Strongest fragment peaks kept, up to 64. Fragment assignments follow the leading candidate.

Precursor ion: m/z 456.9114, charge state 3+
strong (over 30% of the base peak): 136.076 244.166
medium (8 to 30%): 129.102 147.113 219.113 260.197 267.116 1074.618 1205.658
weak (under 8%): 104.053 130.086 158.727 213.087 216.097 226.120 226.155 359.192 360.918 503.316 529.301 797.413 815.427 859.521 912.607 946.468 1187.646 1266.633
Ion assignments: 147.113 y1 +K; 260.197 y2 +I; 503.316 y4 +KD; 859.521 y7 +DKI; 1074.618 y9 +SQ; 1205.658 y10 +M; 129.102 y1-H2O; 130.086 y1-NH3; 529.301 y9-NH3++; 1187.646 y10-H2O; 267.116 a2; 216.097 SQ internal; 104.053 M immonium; 136.076 Y immonium
Sequence: YMSQDKIKDIK, 0.99
Chemical formula: C60H101N15O19S; Calculated monoisotopic mass: 1367.7119 Da; Precursor error: +0.4 ppm; Share of listed intensity explained: 50%; Protein match: Beta-1,6-galactofuranosyltransferase WbbI (wbbI, P37749); Species: Escherichia coli

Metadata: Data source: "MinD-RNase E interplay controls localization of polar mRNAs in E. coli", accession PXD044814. This sample is of Escherichia coli origin. Minicells purified and lysed; anti-GFP pull-down of MS2-GFP-bound mRNA-protein complexes; on-bead trypsin digestion, C18 stage tips; nano-UPLC (Easy-nLC1000) 240-min gradient on Q Exactive Plus, HCD; MaxQuant/Perseus analysis. The sample: strain: chi1488 (minicell-producing); material: minicells (cell poles); extract: anti-GFP pull-down of MS2-GFP-bound RNA, on-bead tryptic digest. Protease: trypsin. The peptides were measured on Q Exactive Plus. Fragment peaks have been charge-reduced to 1+ wherever their charge could be determined.